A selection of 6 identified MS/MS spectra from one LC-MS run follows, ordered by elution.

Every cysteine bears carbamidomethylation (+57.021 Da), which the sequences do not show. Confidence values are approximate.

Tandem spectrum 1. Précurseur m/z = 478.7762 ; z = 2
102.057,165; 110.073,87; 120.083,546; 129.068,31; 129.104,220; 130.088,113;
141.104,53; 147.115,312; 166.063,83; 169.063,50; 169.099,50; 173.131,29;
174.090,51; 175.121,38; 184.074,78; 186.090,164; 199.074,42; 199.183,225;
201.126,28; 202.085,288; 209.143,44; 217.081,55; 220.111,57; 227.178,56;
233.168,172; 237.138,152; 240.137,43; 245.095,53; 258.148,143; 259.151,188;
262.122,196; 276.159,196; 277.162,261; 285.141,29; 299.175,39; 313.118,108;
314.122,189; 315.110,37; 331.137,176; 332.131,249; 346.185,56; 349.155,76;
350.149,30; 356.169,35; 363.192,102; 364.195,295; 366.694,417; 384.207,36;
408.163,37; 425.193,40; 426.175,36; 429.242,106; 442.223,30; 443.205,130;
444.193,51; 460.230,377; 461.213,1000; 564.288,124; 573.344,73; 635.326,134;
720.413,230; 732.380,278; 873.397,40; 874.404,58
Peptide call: VHFVEAVR [high, 90%]
Molecular formula: C44H69N13O11 | Calculated monoisotopic mass: 955.5240 Da | Intensity explained: 17% | Bonds covered: 4 of 7 | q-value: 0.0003 | Species: Carnobacterium maltaromaticum | Precursor neutral mass: 955.538 Da | Stretches of unproven order: V4-V7
Peaks accounted for:
immonium E: 102.06
immonium H: 110.07
immonium F: 120.08
y1: 175.12
a2: 209.14
b2: 237.14
b3: 384.21
y7(2+): 429.24
y5: 573.34
y6: 720.41

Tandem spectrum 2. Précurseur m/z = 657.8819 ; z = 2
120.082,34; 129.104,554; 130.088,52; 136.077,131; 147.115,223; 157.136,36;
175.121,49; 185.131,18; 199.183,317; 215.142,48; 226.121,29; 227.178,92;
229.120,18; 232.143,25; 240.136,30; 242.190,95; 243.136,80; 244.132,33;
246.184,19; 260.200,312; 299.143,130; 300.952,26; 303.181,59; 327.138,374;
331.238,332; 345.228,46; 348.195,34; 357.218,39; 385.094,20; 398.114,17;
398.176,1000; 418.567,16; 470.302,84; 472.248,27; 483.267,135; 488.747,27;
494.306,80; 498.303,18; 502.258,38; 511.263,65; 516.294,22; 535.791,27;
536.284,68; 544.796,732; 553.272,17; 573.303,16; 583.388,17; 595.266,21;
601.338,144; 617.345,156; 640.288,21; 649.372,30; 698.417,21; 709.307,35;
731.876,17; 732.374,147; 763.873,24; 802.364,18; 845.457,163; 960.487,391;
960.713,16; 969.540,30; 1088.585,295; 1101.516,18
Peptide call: IIKDLDTNVAGR [very high, 99%]
Molecular formula: C56H99N17O19 | Calculated monoisotopic mass: 1313.7303 Da | Intensity explained: 40% | Bonds covered: 10 of 11 | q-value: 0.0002 | Species: Carnobacterium maltaromaticum | Precursor neutral mass: 1313.749 Da | Stretches of unproven order: N8-V9
Peaks accounted for:
y1: 175.12
a2: 199.18
b2: 227.18
y2: 232.14
y3: 303.18
internal IKD: 357.22
b4: 470.30
internal KDLD: 472.25
y5: 516.29
y10-H2O(2+): 535.79
y10-NH3(2+): 536.28
y10(2+): 544.80
b5: 583.39
y11(2+): 601.34
y6: 617.35
precursor-NH3(2+): 649.37
b6: 698.42
y7: 732.37
y8: 845.46
y9: 960.49
y10: 1088.59

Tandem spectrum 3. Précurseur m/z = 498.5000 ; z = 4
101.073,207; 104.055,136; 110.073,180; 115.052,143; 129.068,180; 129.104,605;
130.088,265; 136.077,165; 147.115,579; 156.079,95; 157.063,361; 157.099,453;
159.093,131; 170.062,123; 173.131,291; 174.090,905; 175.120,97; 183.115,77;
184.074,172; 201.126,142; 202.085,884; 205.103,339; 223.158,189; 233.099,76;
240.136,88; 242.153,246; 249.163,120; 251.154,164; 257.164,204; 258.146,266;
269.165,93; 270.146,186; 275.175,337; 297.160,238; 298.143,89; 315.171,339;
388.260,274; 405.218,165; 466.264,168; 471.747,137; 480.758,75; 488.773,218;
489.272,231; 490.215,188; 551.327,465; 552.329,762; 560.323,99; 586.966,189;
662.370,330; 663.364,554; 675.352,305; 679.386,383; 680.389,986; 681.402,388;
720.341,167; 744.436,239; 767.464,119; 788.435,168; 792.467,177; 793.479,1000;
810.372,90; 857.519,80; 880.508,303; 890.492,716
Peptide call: TMDENKDALNALDEQKR [high, 90%]
Molecular formula: C80H135N25O32S | Calculated monoisotopic mass: 1989.9426 Da | Intensity explained: 9% | Bonds covered: 5 of 16 | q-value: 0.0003 | Species: Carnobacterium maltaromaticum | Precursor neutral mass: 1989.971 Da | Stretches of unproven order: T1-M2, D3-A11, E14-K16
Peaks accounted for:
immonium Q: 101.07
immonium M: 104.06
y1: 175.12
a2: 205.10
b2: 233.10
y4: 560.32
y15(3+): 586.97
y5: 675.35
y6: 788.44
Further peaks fit a co-eluting peptide: NSLQYLQK/2 at m/z 497.28, with y1 147.12, b2 202.09, y2 275.18, b3 315.17, y3 388.26, y4 551.33, y5 679.39, y6 792.47

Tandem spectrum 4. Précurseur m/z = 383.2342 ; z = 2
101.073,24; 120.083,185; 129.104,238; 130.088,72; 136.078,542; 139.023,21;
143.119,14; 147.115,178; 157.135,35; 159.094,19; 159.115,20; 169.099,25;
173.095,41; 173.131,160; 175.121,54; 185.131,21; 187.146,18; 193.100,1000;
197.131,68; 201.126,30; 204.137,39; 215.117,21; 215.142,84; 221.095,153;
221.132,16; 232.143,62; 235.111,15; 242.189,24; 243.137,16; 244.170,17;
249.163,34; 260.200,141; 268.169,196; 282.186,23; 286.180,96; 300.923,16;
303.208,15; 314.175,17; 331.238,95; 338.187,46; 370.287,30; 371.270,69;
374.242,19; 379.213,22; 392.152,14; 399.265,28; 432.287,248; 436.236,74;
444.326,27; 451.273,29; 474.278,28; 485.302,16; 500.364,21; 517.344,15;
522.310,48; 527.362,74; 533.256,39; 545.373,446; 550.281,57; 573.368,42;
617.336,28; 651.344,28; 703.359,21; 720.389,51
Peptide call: GYLTAIK [high, 95%]
Molecular formula: C36H60N8O10 | Calculated monoisotopic mass: 764.4432 Da | Intensity explained: 71% | Bonds covered: 5 of 6 | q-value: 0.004 | Species: Carnobacterium maltaromaticum | Precursor neutral mass: 764.454 Da | Stretches of unproven order: G1-Y2
Peaks accounted for:
y1-H2O: 129.10
y1-NH3: 130.09
immonium Y: 136.08
y1: 147.12
internal AI-CO: 157.14
internal TA: 173.10
internal AI: 185.13
internal LT-CO: 187.15
a2: 193.10
internal LT-H2O: 197.13
internal LT: 215.14
b2: 221.10
y2-H2O: 242.19
y2: 260.20
internal LTA-H2O: 268.17
internal LTA: 286.18
y3: 331.24
internal LTAI: 399.27
y4: 432.29
y5-H2O: 527.36
y5: 545.37
Further peaks fit a co-eluting peptide: TVKVGINGFGR/3 at m/z 383.23, with y1 175.12, b2 201.13, y2 232.14, y3 379.21, y4 436.24, y5 550.28, y7 720.39

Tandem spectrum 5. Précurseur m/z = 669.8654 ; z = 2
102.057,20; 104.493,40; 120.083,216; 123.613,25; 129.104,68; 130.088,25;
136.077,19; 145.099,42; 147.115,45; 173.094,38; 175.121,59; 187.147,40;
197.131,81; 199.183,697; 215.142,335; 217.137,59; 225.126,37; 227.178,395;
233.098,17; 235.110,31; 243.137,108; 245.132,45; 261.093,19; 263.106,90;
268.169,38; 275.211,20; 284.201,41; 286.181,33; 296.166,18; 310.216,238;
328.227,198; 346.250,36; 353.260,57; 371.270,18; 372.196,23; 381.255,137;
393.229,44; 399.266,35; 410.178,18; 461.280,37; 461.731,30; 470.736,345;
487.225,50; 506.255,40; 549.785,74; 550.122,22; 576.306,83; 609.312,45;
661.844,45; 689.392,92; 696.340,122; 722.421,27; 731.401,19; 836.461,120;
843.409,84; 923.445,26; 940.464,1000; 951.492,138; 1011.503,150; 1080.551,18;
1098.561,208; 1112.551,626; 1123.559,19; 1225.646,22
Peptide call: IITAPFSSEAFR [very high, 99%]
Molecular formula: C62H95N15O18 | Calculated monoisotopic mass: 1337.6980 Da | Intensity explained: 76% | Bonds covered: 9 of 11 | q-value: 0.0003 | Species: Carnobacterium maltaromaticum | Precursor neutral mass: 1337.716 Da | Stretches of unproven order: S8-E9, A10-F11
Peaks accounted for:
immonium E: 102.06
immonium F: 120.08
internal TA-CO: 145.10
internal TA: 173.09
y1: 175.12
internal IT-CO: 187.15
internal IT-H2O: 197.13
a2: 199.18
internal IT: 215.14
internal PF-CO: 217.14
b2: 227.18
internal FS: 235.11
internal PF: 245.13
internal ITA-H2O: 268.17
internal ITA: 286.18
b3-H2O: 310.22
b3: 328.23
a4: 371.27
b4-H2O: 381.26
y3: 393.23
b4: 399.27
y8-H2O(2+): 461.73
y8(2+): 470.74
y9(2+): 506.26
y5: 609.31
y6: 696.34
y7: 843.41
y8-NH3: 923.45
y8: 940.46
y9: 1011.50
y10: 1112.55
y11: 1225.65
Further peaks fit a co-eluting peptide: EIFDFIDDAKK/2 at m/z 670.85, with y1 147.12, b2 243.14, y2 275.21, y3 346.25, y4 461.28, y5 576.31, y6 689.39, y7 836.46, y8 951.49, y9 1098.56

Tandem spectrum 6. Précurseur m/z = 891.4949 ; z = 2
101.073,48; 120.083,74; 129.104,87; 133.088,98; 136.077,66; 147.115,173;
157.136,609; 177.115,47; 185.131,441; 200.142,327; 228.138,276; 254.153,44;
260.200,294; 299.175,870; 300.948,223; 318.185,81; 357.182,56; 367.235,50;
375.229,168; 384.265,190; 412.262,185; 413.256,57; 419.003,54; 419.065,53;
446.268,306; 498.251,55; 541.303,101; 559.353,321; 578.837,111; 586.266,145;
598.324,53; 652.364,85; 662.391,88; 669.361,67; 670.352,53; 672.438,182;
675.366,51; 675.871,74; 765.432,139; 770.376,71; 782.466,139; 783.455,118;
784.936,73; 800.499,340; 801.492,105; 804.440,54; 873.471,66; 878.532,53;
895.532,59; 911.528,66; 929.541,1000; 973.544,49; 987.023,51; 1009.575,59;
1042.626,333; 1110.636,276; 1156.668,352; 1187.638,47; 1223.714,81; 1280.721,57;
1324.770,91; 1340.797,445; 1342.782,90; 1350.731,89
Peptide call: GVGPM[Oxidation]TITMLLYQTIK [high, 90%]
Molecular formula: C80H136N18O23S2 | Calculated monoisotopic mass: 1780.9467 Da | Intensity explained: 14% | Bonds covered: 9 of 15 | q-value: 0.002 | Precursor neutral mass: 1780.975 Da | Stretches of unproven order: G1-G3, P4-M5, Y12-T14
Peaks accounted for:
immonium Q: 101.07
a2: 129.10
immonium Y: 136.08
y1: 147.12
y2: 260.20
y5: 652.36
y13(2+): 784.94
y14-H2O(2+): 804.44
y7: 878.53
y8: 1009.58
y9: 1110.64
y10: 1223.71
y11: 1324.77

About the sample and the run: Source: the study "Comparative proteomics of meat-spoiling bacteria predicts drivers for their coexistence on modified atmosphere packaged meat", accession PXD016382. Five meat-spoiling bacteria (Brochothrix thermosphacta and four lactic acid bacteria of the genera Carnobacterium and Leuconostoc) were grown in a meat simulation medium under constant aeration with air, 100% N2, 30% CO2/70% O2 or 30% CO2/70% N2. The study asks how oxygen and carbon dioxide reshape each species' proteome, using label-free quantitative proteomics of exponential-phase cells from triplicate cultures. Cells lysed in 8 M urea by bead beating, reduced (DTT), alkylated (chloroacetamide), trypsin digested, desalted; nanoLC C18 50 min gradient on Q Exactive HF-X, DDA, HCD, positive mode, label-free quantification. Sample details: material: bacterial cells; medium: meat simulation medium; time: exponential growth phase. enzyme=trypsin. The spectra come from Q Exactive HF-X, and fragmentation was by HCD.